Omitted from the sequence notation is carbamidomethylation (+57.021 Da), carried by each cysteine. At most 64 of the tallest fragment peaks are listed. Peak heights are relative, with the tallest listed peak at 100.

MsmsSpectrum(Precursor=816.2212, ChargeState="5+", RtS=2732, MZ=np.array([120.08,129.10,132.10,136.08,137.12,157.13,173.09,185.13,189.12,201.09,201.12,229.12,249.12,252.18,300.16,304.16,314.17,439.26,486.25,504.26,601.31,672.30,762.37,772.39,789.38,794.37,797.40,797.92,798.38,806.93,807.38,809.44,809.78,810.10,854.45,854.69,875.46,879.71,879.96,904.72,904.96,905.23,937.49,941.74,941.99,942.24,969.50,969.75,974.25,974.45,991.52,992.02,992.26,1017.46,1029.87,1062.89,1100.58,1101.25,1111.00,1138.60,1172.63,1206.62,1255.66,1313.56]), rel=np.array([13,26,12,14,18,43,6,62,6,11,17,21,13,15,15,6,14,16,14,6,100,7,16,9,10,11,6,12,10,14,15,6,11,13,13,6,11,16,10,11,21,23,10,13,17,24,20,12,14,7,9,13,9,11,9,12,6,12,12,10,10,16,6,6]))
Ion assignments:
y2 304.16
y6 762.37
y7 875.46
y11^2+ 672.30
y27^3+ 1062.89
y28^3+ 1100.58
y29^3+ 1138.60
b2 185.13
b3 314.17
b9 991.52
y15-H2O^2+ 904.96
y16-NH3^2+ 969.50
a2 157.13
immonium F 120.08
Plausible peptides:
1. IAEFTTNLTEEEEKSKSLAKLKNKHEAMITDLEER via the M+1 peak [0.75]
2. IAEFTTNLTEEEEKSKSLAKLKN(deam)KHEAMITDLEER [0.15]
Neutral mass: 4076.070 Da (M+1 peak)

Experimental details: The sample was prepared from Homo sapiens. Recorded for this sample: material: cell lysate; method: SILAC, Q Exactive; silac pair: MCF-10A vs MCF-7. The digestion used trypsin. Frag. method: HCD.